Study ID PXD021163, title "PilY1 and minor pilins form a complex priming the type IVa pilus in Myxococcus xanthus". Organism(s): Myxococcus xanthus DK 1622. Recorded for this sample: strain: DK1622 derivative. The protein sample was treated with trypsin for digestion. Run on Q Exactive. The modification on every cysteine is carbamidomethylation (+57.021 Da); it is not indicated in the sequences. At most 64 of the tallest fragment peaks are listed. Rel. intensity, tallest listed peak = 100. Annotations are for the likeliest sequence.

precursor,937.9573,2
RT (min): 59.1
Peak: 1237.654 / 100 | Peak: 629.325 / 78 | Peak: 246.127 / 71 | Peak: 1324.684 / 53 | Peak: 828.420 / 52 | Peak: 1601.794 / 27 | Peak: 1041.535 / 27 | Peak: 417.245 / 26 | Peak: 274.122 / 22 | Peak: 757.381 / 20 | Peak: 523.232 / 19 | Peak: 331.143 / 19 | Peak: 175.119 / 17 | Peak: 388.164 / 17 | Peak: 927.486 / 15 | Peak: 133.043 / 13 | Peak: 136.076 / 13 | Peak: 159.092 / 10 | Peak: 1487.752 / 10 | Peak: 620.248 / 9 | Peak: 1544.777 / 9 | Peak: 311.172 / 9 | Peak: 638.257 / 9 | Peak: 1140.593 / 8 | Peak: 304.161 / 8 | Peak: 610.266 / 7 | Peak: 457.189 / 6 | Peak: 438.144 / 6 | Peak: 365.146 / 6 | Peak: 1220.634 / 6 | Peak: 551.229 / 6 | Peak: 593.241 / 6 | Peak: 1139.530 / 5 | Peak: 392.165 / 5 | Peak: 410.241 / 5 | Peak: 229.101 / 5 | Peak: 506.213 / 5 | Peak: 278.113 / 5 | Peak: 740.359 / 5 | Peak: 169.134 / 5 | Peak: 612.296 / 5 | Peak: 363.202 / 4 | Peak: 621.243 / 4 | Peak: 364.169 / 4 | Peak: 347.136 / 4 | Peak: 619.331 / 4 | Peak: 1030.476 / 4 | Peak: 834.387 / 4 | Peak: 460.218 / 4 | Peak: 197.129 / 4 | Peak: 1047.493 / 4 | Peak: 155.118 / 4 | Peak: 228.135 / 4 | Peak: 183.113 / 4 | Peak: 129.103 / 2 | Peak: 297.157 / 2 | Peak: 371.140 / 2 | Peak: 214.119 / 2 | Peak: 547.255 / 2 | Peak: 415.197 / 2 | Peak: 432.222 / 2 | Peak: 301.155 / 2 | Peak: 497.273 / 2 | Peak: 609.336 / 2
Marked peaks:
1237.654,y11+
629.325,y5+
246.127,a2+
1324.684,y12+
828.420,y7+
1601.794,y15+
1041.535,y9+
417.245,y3+
274.122,b2+
757.381,y6+
523.232,a5+
331.143,b3+
175.119,y1+
388.164,b4+
927.486,y8+
133.043,a1+
136.076,imm Y
1487.752,y13+
620.248,b6-H2O+
1544.777,y14+
311.172,internal PVN
638.257,b6+
1140.593,y10+
304.161,y2+
610.266,a6+
365.146,internal GGYS
1220.634,y11-NH3+
551.229,b5+
410.241,internal PVNV
278.113,internal GGY
740.359,y6-NH3+
169.134,internal PV-CO
612.296,y5-NH3+
619.331,y11++
1030.476,b10-NH3+
834.387,b8+
197.129,internal PV
1047.493,b10+
228.135,internal LGG
297.157,internal AQP
214.119,internal VN
609.336,internal PVNVAQ
Rank 1: CLGGYSPVNVAQPDLER [very strong]
Molecular formula: C80H127N23O27S
Error: +0.4 ppm
Source protein: JmjC domain protein (MXAN_4409, Q1D443)
Position in protein: 195-211
Precursor neutral mass: 1873.900 Da
Order taken from the database: C1-L2, P13-D14